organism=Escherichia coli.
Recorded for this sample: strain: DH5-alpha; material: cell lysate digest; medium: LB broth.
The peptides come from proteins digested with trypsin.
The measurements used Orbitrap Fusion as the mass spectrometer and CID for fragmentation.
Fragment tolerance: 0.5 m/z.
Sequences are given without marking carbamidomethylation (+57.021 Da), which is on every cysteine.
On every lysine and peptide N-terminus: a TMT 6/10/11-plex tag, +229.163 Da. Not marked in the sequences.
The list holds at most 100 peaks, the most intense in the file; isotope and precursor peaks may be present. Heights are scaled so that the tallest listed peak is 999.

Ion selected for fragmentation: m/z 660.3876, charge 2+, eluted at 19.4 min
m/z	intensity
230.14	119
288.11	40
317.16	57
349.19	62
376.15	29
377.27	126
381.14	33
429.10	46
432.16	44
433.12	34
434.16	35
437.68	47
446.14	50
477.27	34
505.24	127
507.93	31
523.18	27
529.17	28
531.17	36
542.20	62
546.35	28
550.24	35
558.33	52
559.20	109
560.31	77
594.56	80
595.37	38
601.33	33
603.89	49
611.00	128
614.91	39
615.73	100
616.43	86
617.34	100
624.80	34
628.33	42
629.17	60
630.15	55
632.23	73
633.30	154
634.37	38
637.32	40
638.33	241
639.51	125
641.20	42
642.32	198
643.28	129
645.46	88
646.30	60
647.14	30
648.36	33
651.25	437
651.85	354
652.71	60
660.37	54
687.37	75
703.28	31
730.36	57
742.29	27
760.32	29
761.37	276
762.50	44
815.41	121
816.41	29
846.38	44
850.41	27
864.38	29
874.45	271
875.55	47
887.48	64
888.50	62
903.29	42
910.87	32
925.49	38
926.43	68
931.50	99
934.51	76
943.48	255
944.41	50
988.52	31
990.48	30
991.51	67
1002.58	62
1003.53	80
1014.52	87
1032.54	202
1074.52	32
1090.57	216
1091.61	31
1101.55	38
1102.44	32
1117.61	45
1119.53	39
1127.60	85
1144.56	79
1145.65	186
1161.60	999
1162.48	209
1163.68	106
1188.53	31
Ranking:
- FQQQLGTLR (prob. 0.99)
Formula: C56[13C]4H99N16[15N]O16
Error: +3.5 ppm
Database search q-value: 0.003
Species: Escherichia coli
Observed mass: 1318.761 Da
Order not fixed by the main ion series: none
Ions assigned:
  651.25 parent-H2O^2
  761.37 b4
  874.45 b5
  943.48 y8
  1032.54 b7
  1145.65 b8
  633.30 b3
  505.24 b2
  377.27 b1
  815.41 y7
  559.20 y5
  931.50 b6
  1014.52 b7-H2O
  616.43 b3-NH3
  1127.60 b8-H2O
  687.37 y6
  926.43 y8-NH3
  349.19 a1
  446.14 y4
  944.41 y8 M+1
  875.55 b5 M+1
  1117.61 a8
  762.50 b4 M+1
  288.11 y2
  634.37 b3 M+1
  925.49 y8-H2O
  477.27 a2
  816.41 y7 M+1